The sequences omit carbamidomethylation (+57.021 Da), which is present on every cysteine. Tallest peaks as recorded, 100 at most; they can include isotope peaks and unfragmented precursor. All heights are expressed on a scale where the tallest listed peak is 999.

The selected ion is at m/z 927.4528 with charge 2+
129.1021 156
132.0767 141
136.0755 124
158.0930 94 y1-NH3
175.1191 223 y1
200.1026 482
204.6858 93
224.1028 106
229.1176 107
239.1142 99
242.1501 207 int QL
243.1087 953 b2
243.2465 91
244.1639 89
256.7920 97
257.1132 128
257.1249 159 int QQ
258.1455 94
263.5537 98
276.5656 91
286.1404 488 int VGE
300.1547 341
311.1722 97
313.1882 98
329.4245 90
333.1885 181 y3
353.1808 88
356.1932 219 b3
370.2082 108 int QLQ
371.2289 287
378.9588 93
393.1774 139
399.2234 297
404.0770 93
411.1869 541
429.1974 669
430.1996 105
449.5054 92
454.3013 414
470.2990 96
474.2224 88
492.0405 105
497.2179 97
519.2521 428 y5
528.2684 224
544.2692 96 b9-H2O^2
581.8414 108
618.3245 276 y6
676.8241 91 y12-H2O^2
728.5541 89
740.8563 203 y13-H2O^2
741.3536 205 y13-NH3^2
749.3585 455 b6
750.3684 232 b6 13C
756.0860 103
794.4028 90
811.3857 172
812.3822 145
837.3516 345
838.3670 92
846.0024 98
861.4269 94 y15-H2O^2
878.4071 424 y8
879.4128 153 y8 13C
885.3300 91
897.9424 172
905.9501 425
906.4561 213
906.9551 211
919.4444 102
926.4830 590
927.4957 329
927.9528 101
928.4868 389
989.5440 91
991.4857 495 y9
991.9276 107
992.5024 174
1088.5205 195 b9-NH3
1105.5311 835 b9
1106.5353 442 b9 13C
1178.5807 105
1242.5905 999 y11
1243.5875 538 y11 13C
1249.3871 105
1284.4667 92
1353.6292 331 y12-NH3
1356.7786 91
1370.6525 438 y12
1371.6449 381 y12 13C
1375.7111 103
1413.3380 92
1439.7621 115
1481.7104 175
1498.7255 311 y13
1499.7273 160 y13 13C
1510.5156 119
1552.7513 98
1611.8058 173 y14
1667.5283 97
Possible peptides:
  (carb)-AQLQQHNLEMVGEGTR (confidence 0.99)
Modifications: carbamylation on the N-terminus; Theoretical neutral mass: 1852.8850 Da; Precursor error: +3.3 ppm; Species: Homo sapiens; Measured neutral mass: 1852.891 Da; Residues the ladder does not order: A1-Q2, G12-E13, G14-T15

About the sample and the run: The sample originates from Homo sapiens. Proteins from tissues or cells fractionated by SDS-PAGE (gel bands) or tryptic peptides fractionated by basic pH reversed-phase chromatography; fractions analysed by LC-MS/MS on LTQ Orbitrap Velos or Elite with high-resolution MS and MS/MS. Experimental condition: clinical group: histologically normal; time: adult; material: monocytes; extract: basic reversed-phase peptide fractionation; method: basic reversed-phase fractionation, LTQ Orbitrap Elite; fraction: 20. Digestion of the proteins employed trypsin. Fragmentation used: HCD.